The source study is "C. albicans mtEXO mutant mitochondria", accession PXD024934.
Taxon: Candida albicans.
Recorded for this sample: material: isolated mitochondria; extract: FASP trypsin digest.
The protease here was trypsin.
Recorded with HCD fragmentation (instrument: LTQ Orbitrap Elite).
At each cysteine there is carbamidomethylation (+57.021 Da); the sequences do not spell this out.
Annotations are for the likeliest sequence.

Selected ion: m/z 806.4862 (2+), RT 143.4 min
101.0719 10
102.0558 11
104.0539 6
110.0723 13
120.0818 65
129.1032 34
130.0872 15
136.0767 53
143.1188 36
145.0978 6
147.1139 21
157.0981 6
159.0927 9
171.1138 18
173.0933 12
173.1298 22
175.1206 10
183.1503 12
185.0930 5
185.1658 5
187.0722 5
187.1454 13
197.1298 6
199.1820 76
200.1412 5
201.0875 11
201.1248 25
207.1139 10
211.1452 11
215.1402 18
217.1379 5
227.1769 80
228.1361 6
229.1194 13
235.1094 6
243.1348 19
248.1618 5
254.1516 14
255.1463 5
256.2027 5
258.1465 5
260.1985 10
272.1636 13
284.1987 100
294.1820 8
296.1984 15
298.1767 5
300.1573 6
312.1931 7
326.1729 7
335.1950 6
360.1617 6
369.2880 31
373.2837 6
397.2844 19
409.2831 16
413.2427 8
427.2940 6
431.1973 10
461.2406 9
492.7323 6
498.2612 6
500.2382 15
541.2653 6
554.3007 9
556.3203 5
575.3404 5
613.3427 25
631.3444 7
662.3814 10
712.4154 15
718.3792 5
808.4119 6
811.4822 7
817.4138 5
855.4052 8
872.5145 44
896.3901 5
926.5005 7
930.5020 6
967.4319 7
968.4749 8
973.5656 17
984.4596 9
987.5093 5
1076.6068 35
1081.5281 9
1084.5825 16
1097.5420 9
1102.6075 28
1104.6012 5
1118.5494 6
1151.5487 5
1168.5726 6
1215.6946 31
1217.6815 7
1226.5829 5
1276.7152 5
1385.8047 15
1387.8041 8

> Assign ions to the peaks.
{"147.1139": "y1 +K", "260.1985": "y2 +L", "373.2837": "y3 +L", "575.3404": "y5 +SD", "662.3814": "y6 +S", "872.5145": "y8 +PI", "973.5656": "y9 +T", "1102.6075": "y10 +E", "1215.6946": "y11 +I", "1385.8047": "y13 +GI", "227.1769": "b2 +IL", "284.1987": "b3 +G", "397.2844": "b4 +I", "129.1032": "y1-H2O", "130.0872": "y1-NH3", "199.1820": "a2", "256.2027": "a3", "369.2880": "a4", "294.1820": "TPI-H2O internal", "298.1767": "PIS internal", "312.1931": "TPI internal", "413.2427": "GIIE internal", "500.2382": "PISSD internal", "102.0558": "immonium E"}

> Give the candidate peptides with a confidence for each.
{"ILGIIETPISSDLLK": "99%"}

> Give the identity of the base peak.
Peak m/z 284.1987 -> b3: the first 3 residues (ILG), charge 1+.

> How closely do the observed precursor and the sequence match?
With a calculated m/z of 806.4820, the error comes to +5.2 ppm.

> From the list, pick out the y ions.
y1, y2, y3, y5, y6, y8, y9, y10, y11 and y13.